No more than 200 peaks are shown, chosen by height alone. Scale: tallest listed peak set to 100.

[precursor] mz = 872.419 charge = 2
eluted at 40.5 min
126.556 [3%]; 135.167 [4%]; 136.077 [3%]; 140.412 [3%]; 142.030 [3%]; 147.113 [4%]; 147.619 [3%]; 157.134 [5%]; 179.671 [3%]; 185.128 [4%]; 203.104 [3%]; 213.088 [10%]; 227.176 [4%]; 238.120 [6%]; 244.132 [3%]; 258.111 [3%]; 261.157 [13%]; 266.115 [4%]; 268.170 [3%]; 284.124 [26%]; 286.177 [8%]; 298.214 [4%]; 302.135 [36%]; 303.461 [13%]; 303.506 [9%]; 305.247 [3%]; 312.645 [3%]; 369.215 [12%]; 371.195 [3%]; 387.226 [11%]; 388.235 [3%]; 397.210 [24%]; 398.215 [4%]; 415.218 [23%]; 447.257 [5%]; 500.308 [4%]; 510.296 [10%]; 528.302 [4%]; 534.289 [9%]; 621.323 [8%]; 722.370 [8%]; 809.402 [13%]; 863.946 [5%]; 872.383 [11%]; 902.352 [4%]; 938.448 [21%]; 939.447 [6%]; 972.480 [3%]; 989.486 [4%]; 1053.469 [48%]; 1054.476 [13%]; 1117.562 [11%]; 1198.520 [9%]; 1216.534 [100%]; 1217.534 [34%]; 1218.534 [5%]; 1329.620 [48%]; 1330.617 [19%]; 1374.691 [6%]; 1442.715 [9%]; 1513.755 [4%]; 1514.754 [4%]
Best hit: ETALLYDESTSSSVNK (prob. 0.99)
Calculated mass: 1742.8210 Da
Share of listed intensity explained: 82%
Cleavages seen: 13 of 15
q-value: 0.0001
Measured neutral mass: 1742.823 Da
Order not fixed by the main ion series: E1-T2, S13-V14
Peak annotations: 136.08: immonium Y, 147.11: y1, 157.13: int AL-CO, 185.13: int AL, 203.10: a2, 213.09: b2-H2O, 227.18: int LL, 244.13: y2-NH3, 261.16: y2, 284.12: b3-H2O, 286.18: int TAL, 298.21: int ALL, 302.14: b3, 387.23: a4, 397.21: b4-H2O, 398.22: b4-H2O isotope, 415.22: b4, 447.26: y4, 500.31: a5, 510.30: b5-H2O, 528.30: b5, 534.29: y5, 621.32: y6, 722.37: y7, 809.40: y8, 938.45: y9, 939.45: y9 isotope, 1053.47: y10, 1054.48: y10 isotope, 1198.52: y11-H2O, 1216.53: y11, 1217.53: y11 isotope, 1218.53: y11 2nd isotope, 1329.62: y12, 1330.62: y12 isotope, 1442.72: y13, 1513.76: y14, 1514.75: y14 isotope

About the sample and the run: The sample is from Drosophila melanogaster. Conditions of this sample: material: cultured cells; medium: Schneider's Drosophila medium; time: 48 h. The protease here was trypsin. Measured on Q Exactive HF (HCD).